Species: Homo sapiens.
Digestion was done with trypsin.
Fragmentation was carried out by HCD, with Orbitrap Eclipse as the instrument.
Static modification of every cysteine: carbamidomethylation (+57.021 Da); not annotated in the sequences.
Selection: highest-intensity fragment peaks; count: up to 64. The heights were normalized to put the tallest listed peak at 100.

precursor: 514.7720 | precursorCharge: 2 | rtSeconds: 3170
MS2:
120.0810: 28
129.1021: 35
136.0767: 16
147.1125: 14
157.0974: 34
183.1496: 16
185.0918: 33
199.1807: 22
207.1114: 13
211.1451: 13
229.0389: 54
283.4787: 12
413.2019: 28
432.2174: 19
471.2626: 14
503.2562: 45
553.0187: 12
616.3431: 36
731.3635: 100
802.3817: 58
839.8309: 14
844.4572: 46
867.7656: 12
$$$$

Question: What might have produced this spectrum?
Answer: SPLDLAAEGR (secure, 99%)

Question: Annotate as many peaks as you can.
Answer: a(2) = 157.0974; internal PL-CO = 183.1496; b(2) = 185.0918; internal PL = 211.1451; b(4) = 413.2019; y(4) = 432.2174; y(9)++ = 471.2626; y(5) = 503.2562; y(6) = 616.3431; y(7) = 731.3635; y(8) = 844.4572

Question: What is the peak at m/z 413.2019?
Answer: For m/z 413.2019, the assignment is b(4): the first 4 residues (SPLD), charge 1+.

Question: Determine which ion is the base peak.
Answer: m/z 731.3635 is labelled y(7), which refers to the last 7 residues (DLAAEGR), charge 1+.

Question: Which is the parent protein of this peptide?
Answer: E3 ubiquitin-protein ligase MIB2 (MIB2, Q96AX9), residues 772 to 781.